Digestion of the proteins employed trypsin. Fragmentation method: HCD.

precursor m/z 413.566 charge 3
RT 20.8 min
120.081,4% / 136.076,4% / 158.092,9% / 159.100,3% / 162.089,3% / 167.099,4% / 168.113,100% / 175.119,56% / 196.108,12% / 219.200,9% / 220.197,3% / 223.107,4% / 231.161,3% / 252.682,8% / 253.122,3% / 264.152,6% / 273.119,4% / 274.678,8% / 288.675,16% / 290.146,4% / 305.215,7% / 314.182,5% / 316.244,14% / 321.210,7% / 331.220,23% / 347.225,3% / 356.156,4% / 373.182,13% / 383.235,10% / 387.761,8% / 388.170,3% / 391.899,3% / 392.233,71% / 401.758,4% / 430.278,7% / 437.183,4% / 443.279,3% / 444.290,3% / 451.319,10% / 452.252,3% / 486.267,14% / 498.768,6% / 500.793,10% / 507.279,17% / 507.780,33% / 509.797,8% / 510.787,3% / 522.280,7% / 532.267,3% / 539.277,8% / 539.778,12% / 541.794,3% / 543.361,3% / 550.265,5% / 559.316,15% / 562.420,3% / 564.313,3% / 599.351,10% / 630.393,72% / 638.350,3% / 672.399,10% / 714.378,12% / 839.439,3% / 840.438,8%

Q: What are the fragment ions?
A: 158.09 [y1-NH3]; 175.12 [y1]; 231.16 [b1²⁺]; 273.12 [y2-NH3]; 288.68 [b2²⁺]; 290.15 [y2]; 305.22 [intact tag]; 373.18 [y3-CH4SO]; 392.23 [precursor-CH4SO³⁺]; 401.76 [b4²⁺]; 437.18 [y3]; 486.27 [y4-CH4SO]; 550.27 [y4]; 559.32 [b2-NH3]; 599.35 [y5-CH4SO]; 672.40 [b3-NH3]; 714.38 [y6-CH4SO]

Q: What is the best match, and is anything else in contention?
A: (+304.21)-RDILM(+15.99)DR (very high, 99%)

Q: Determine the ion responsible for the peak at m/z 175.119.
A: The peak at m/z 175.119 is y1: the last residue (R), charge 1+.

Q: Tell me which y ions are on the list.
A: y1, y2, y3 and y4.